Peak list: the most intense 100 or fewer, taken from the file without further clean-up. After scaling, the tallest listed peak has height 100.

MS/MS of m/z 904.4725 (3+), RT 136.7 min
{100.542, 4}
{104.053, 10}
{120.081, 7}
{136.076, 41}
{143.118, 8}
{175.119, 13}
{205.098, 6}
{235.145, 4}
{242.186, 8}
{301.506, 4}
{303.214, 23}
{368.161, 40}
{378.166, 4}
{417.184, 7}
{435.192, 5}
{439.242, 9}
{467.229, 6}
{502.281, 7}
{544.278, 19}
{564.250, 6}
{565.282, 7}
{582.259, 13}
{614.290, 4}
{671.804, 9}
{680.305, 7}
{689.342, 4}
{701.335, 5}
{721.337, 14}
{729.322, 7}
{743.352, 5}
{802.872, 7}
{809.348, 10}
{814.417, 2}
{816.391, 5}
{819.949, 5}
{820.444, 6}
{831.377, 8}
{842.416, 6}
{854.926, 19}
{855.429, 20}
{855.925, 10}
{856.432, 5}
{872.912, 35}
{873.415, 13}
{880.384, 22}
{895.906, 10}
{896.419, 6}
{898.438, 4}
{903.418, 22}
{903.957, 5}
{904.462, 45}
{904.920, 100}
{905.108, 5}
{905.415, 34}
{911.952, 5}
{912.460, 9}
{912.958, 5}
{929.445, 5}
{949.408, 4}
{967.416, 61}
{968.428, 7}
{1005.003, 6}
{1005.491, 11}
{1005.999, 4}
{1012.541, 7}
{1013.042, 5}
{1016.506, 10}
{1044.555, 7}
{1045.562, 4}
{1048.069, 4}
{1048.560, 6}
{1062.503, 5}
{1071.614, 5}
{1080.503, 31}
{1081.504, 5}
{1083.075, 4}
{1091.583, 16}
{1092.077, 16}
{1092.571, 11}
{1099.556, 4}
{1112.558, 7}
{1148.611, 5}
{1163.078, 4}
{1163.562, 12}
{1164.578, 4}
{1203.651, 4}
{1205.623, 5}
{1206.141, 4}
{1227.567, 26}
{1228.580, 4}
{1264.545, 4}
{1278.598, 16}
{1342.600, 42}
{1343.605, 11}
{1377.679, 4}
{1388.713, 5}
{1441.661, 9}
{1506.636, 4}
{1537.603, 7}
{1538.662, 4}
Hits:
* LGMDISATNAVHIANPK(+57.02)TAEFQVAR	about even, 40%
* anything else	about even, 60%
Neutral mass: 2710.396 Da
Fragment ions:
104.053: M immonium
120.081: F immonium
143.118: a2
175.119: y1
417.184: b4
689.342: b14-17(2+)
819.949: y14(2+)
820.444: y7
1012.541: y18(2+)
1013.042: y18(2+)+i
1048.069: y19(2+)
1083.075: y20-17(2+)
1091.583: y20(2+)
1092.077: y20(2+)+i
1092.571: y20(2+)+2i
1203.651: y10
1205.623: y22(2+)
1377.679: b14-17
1388.713: y12

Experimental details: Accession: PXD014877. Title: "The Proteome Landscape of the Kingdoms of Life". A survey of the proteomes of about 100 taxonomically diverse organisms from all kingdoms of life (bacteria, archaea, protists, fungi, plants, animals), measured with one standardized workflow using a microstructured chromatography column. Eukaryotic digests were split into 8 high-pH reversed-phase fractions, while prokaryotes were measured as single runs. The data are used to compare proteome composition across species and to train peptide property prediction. Recorded for this sample: organism: Gallus gallus; fraction: high-pH fraction 7. Protease for the digest: trypsin. Fragmentation was carried out by HCD, with Q Exactive as the instrument.